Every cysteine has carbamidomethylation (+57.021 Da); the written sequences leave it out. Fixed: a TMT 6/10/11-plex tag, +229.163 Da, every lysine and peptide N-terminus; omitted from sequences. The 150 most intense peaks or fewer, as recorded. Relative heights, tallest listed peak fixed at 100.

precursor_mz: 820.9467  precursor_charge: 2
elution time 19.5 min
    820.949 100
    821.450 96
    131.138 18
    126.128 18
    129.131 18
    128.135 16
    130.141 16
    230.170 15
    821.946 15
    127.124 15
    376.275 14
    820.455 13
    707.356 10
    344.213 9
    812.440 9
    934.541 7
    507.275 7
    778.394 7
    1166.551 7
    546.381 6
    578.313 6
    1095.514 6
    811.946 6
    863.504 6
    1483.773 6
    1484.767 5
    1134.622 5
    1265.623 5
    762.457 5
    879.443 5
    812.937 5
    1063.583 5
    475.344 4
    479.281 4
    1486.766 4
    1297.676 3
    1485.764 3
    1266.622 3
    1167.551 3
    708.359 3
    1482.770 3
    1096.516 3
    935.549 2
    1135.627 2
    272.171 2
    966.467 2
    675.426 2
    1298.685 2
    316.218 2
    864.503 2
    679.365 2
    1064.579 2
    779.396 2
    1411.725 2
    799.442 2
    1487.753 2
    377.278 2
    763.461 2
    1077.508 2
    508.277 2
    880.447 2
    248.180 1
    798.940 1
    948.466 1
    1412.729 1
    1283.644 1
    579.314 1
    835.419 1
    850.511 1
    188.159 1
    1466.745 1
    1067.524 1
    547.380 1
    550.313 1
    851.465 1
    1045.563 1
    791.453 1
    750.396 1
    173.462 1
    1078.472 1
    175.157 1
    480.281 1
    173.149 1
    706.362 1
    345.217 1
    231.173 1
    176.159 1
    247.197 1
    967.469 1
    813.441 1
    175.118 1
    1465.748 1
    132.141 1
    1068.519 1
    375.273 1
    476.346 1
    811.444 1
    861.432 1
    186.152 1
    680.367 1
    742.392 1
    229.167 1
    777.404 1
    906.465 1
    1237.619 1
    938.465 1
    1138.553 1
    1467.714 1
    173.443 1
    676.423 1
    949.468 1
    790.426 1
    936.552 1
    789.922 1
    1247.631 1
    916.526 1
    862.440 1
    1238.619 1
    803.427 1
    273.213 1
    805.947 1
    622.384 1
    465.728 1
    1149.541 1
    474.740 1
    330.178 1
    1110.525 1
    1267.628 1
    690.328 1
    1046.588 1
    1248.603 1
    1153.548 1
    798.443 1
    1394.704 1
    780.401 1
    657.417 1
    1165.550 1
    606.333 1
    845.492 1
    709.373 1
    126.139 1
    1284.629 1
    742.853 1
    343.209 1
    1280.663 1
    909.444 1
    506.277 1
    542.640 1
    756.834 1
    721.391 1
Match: NYAEATSEAVK (99%)
Formula: C66[13C]8H119N15[15N]2O24
Mass error: -2.1 ppm
Explained intensity: 87%
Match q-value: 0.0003
Measured neutral mass: 1639.879 Da
Order taken from the database: none
Explained peaks: 126.128 -> reporter; 127.124 -> reporter; 128.135 -> reporter; 129.131 -> reporter; 130.141 -> reporter; 131.138 -> reporter; 132.141 -> reporter 13C; 230.170 -> whole tag; 231.173 -> whole tag 13C; 316.218 -> a1; 344.213 -> b1; 345.217 -> b1 13C; 376.275 -> y1; 377.278 -> y1 13C; 475.344 -> y2; 476.346 -> y2 13C; 479.281 -> a2; 480.281 -> a2 13C; 507.275 -> b2; 508.277 -> b2 13C; 546.381 -> y3; 547.380 -> y3 13C; 550.313 -> a3; 578.313 -> b3; 579.314 -> b3 13C; 657.417 -> y4-H2O; 675.426 -> y4; 676.423 -> y4 13C; 679.365 -> a4; 680.367 -> a4 13C; 690.328 -> b4-NH3; 707.356 -> b4; 708.359 -> b4 13C; 750.396 -> a5; 762.457 -> y5; 763.461 -> y5 13C; 778.394 -> b5; 779.396 -> b5 13C; 780.401 -> b5 13C2; 811.946 -> precursor-H2O++; 812.440 -> precursor-NH3++; 812.937 -> precursor-NH3++ 13C; 813.441 -> precursor-NH3++ 13C2; 820.949 -> precursor++; 821.450 -> precursor++ 13C; 821.946 -> precursor++ 13C2; 845.492 -> y6-H2O; 861.432 -> b6-H2O; 862.440 -> b6-H2O 13C; 863.504 -> y6; 864.503 -> y6 13C; 879.443 -> b6; 880.447 -> b6 13C; 916.526 -> y7-H2O; 934.541 -> y7; 935.549 -> y7 13C; 936.552 -> y7 13C2; 948.466 -> b7-H2O; 949.468 -> b7-H2O 13C; 966.467 -> b7; 967.469 -> b7 13C; 1045.563 -> y8-H2O; 1063.583 -> y8; 1064.579 -> y8 13C; 1067.524 -> a8; 1068.519 -> a8 13C; 1077.508 -> b8-H2O; 1095.514 -> b8; 1096.516 -> b8 13C; 1134.622 -> y9; 1135.627 -> y9 13C; 1138.553 -> a9; 1166.551 -> b9; 1167.551 -> b9 13C; 1237.619 -> a10; 1238.619 -> a10 13C; 1248.603 -> b10-NH3; 1265.623 -> b10; 1266.622 -> b10 13C; 1267.628 -> b10 13C2; 1280.663 -> y10-NH3; 1297.676 -> y10; 1298.685 -> y10 13C

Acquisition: The sample was sourced from Arabidopsis thaliana. Conditions of this sample: material: seedling. The protease here was trypsin. Acquired on Q Exactive with HCD.